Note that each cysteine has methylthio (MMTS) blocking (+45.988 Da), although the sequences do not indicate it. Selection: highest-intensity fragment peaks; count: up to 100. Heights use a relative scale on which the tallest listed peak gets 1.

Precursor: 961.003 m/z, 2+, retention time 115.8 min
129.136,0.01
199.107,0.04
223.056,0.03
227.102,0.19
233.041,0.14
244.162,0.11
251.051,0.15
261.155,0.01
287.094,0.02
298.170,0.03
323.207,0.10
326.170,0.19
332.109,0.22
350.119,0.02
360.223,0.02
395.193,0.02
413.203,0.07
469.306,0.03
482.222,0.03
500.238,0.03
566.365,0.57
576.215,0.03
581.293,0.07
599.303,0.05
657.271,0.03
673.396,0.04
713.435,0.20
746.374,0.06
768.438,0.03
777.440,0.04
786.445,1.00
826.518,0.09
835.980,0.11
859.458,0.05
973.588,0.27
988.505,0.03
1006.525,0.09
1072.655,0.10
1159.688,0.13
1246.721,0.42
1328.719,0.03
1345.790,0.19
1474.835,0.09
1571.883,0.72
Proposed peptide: CTVPEVSSVFIFPPKPK (prob. 0.99)
PTMs: only the fixed ones
Chemical formula: C90H141N19O23S2
Bonds covered: 12 of 16
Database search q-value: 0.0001
Measured neutral mass: 1919.991 Da
Termini: one end was not made by the enzyme
Assignments: internal PE-CO (199.107), a2 (223.056), internal PE (227.102), b2-H2O (233.041), y2 (244.162), b2 (251.051), internal PPK (323.207), internal VPE (326.170), b3-H2O (332.109), b3 (350.119), internal PEVS (413.203), internal PEVSS (500.238), y5 (566.365), b5 (576.215), internal PEVSSV (599.303), b6-H2O (657.271), y12++ (673.396), y6 (713.435), y14-H2O++ (777.440), y14++ (786.445), y7 (826.518), y15++ (835.980), y8 (973.588), y9 (1072.655), y10 (1159.688), y11 (1246.721), y12 (1345.790), y13 (1474.835), y14 (1571.883)

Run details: The digesting enzyme was trypsin. MS used: LTQ Orbitrap Elite.